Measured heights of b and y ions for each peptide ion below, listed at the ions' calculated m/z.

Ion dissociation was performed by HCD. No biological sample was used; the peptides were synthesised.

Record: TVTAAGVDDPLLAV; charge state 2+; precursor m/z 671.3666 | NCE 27
118.086: 220 <y1>,
189.123: 856 <y2>,
201.123: 402 <b2>,
302.171: 170 <b3>,
302.207: 121 <y3>,
373.208: 75 <b4>,
444.245: 158 <b5>,
501.267: 48 <b6>,
512.344: 71 <y5>,
600.335: 103 <b7>,
715.362: 51 <b8>,
830.389: 271 <b9>,
927.442: 194 <b10>,
1040.526: 1000 <b11>,
1153.610: 132 <b12>

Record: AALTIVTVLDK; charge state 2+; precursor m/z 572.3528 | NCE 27
143.081: 452 <b2>,
147.113: 425 <y1>,
256.166: 550 <b3>,
357.213: 399 <b4>,
375.224: 119 <y3>,
501.316: 296 <y9²⁺>,
575.340: 323 <y5>,
674.408: 992 <y6>,
787.492: 677 <y7>,
888.540: 1000 <y8>,
1001.624: 233 <y9>

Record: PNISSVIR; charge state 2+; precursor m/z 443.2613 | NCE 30
175.119: 162 <y1>,
212.103: 939 <b2>,
281.171: 17 <y5²⁺>,
288.203: 72 <y2>,
325.187: 109 <b3>,
387.271: 56 <y3>,
412.219: 14 <b4>,
474.303: 381 <y4>,
561.336: 1000 <y5>,
674.420: 780 <y6>,
788.462: 957 <y7>

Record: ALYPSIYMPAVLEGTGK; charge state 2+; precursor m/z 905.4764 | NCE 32
147.113: 9 <y1>,
185.128: 167 <b2>,
204.134: 44 <y2>,
305.182: 23 <y3>,
348.192: 70 <b3>,
362.203: 162 <y4>,
436.248: 11 <y9²⁺>,
491.246: 135 <y5>,
532.277: 21 <b5>,
604.330: 177 <y6>,
645.361: 20 <b6>,
703.398: 67 <y7>,
731.884: 78 <y14²⁺>,
774.436: 35 <y8>,
813.416: 48 <y15²⁺>,
871.488: 1000 <y9>,
1002.529: 319 <y10>,
1165.592: 460 <y11>,
1278.676: 95 <y12>,
1365.708: 114 <y13>,
1462.761: 224 <y14>

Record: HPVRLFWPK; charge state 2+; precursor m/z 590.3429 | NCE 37
147.113: 364 <y1>,
235.119: 192 <b2>,
244.166: 822 <y2>,
375.724: 58 <b6²⁺>,
430.245: 69 <y3>,
468.764: 39 <b7²⁺>,
490.288: 46 <b4>,
517.290: 80 <b8²⁺>,
521.813: 190 <y8²⁺>,
750.441: 166 <b6>,
846.498: 64 <y6>,
936.520: 271 <b7>,
945.567: 135 <y7>,
1042.620: 1000 <y8>

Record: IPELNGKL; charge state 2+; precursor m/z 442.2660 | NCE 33
132.102: 370 <y1>,
211.144: 75 <b2>,
260.197: 140 <y2>,
317.218: 148 <y3>,
340.187: 257 <b3>,
385.724: 1000 <y7²⁺>,
431.261: 124 <y4>,
453.271: 56 <b4>,
544.345: 234 <y5>,
624.335: 39 <b6>,
673.388: 282 <y6>,
752.430: 134 <b7>,
770.441: 526 <y7>

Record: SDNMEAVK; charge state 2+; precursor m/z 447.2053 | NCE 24
147.113: 336 <y1>,
203.066: 435 <b2>,
246.181: 90 <y2>,
317.109: 74 <b3>,
317.218: 163 <y3>,
346.176: 19 <y6²⁺>,
446.261: 235 <y4>,
577.301: 281 <y5>,
648.229: 16 <b6>,
691.344: 1000 <y6>,
806.371: 226 <y7>

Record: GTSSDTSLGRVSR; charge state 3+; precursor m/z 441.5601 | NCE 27
159.076: 75 <b2>,
175.119: 15 <y1>,
259.164: 1 <y4²⁺>,
262.151: 4 <y2>,
287.675: 11 <y5²⁺>,
344.217: 12 <y6²⁺>,
361.219: 4 <y3>,
387.733: 49 <y7²⁺>,
438.257: 256 <y8²⁺>,
495.770: 215 <y9²⁺>,
539.286: 330 <y10²⁺>,
582.802: 1000 <y11²⁺>,
633.326: 1 <y12²⁺>

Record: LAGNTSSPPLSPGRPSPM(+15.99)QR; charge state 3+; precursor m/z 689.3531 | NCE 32
175.119: 47 <y1>,
185.128: 201 <b2>,
242.150: 94 <b3>,
356.193: 46 <b4>,
457.241: 41 <b5>,
521.267: 69 <y9²⁺>,
564.783: 49 <y10²⁺>,
669.851: 155 <y12²⁺>,
718.377: 1000 <y13²⁺>,
731.350: 39 <y6>,
761.893: 417 <y14²⁺>,
805.409: 497 <y15²⁺>,
855.933: 228 <y16²⁺>,
912.955: 46 <y17²⁺>,
941.465: 251 <y18²⁺>,
976.984: 59 <y19²⁺>